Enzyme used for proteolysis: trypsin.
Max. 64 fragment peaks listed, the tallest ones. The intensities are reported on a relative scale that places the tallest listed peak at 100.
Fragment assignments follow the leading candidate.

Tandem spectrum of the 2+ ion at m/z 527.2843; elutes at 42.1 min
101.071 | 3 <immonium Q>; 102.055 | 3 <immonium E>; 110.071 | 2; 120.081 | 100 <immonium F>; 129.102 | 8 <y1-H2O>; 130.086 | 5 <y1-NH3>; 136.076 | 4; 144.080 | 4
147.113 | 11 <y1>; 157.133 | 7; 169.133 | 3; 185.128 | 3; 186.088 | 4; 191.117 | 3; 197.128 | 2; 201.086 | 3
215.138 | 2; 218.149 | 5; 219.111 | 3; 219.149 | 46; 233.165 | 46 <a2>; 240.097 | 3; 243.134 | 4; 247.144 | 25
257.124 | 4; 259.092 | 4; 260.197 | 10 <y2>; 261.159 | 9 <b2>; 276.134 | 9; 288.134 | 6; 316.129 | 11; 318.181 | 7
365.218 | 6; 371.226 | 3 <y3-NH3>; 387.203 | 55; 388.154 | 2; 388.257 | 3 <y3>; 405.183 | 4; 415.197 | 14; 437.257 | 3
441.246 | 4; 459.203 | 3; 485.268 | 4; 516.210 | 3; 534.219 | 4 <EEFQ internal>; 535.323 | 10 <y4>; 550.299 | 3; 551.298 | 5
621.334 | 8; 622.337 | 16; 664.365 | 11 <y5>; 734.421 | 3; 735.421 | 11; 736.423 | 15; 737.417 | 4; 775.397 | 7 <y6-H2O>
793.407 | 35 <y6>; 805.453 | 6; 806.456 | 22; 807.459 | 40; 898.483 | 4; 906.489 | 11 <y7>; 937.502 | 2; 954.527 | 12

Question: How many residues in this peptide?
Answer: Residue count: 8.

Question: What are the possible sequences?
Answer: FLEEFQLK (95%)

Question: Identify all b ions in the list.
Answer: b2.